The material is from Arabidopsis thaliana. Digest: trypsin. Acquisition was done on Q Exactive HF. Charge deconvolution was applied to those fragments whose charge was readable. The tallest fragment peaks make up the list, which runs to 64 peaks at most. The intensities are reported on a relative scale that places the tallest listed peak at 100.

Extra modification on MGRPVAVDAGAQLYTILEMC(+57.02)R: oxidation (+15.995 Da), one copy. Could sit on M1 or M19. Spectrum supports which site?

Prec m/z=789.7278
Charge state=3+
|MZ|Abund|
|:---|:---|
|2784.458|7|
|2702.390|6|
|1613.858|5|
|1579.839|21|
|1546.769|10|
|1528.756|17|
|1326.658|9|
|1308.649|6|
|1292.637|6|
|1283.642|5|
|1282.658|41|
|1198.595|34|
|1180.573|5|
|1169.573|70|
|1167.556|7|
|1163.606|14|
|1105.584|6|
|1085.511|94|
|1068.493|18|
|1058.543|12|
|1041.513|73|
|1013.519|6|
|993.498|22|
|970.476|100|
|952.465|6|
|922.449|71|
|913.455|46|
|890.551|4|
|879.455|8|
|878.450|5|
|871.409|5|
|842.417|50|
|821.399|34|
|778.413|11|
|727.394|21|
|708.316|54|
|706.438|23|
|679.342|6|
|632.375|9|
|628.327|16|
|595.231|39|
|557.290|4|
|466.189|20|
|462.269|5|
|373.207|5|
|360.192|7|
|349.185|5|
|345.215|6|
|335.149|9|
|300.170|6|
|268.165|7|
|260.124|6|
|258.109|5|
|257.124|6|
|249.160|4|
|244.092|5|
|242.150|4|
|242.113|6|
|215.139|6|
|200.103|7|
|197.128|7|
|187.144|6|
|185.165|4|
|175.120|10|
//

Site = M1; peptide = M(+15.99)GRPVAVDAGAQLYTILEMC(+57.02)R. Localization to M1 is in line with b(10) at 970.476, b(11) at 1041.513 and y(8) at 1085.511; localization to M19 is not.

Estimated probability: 99%
Ion assignments:
175.12,y(1)
187.14,int TI-28
197.13,int PV
200.10,int AQ
215.14,int TI
242.15,int QL
244.09,int DAG
257.12,int GAQ
268.17,int PVA
335.15,y(2)
466.19,y(3)
557.29,b(5)
595.23,y(4)
628.33,b(6)
708.32,y(5)
727.39,b(7)
821.40,y(6)
842.42,b(8)
878.45,b(17)-17^2
913.46,b(9)
922.45,y(7)
952.47,b(10)-18
970.48,b(10)
1013.52,a(11)
1041.51,b(11)
1068.49,y(8)-17
1085.51,y(8)
1169.57,b(12)
1198.60,y(9)
1282.66,b(13)
1308.65,y(10)-18
1326.66,y(10)
1528.76,b(15)-18
1546.77,b(15)